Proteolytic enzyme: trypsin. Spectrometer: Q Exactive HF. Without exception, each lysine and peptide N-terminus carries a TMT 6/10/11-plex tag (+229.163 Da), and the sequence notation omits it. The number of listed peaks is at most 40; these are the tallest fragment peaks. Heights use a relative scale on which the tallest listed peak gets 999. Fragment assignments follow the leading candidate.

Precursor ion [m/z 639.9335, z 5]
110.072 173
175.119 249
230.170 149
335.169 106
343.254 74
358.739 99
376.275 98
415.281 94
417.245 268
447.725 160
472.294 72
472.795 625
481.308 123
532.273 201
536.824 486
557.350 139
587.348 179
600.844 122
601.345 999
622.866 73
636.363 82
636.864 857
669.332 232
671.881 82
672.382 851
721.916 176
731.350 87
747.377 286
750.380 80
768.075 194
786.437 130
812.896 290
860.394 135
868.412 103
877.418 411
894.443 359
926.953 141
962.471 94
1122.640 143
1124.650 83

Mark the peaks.
y1 +R	175.119
y3 +LE	417.245
y4 +D	532.273
y5 +H	669.332
y5++	335.169
y7 +PQ	894.443
y7++	447.725
y12++	747.377
y13++ +M	812.896
y14++ +E	877.418
y15++ +V	926.953
y16++ +A	962.471
b2++ +KE	358.739
b3++ +I	415.281
b4++ +D	472.795
b5++ +Q	536.824
b6++ +E	601.345
b7++ +A	636.864
b8++ +A	672.382
b9++ +V	721.916
b10++ +E	786.437
b16+++	768.075
y14-H2O++	868.412
immonium H	110.072
intact tag	230.170

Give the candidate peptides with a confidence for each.
KEIDQEAAVEMSQLRDPQHDLER (very strong, 99%)

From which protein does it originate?
Cytochrome b-c1 complex subunit Rieske, mitochondrial (UQCRFS1, F6QGE9), residues 182 to 204; it is shared, with other genes numbering 1.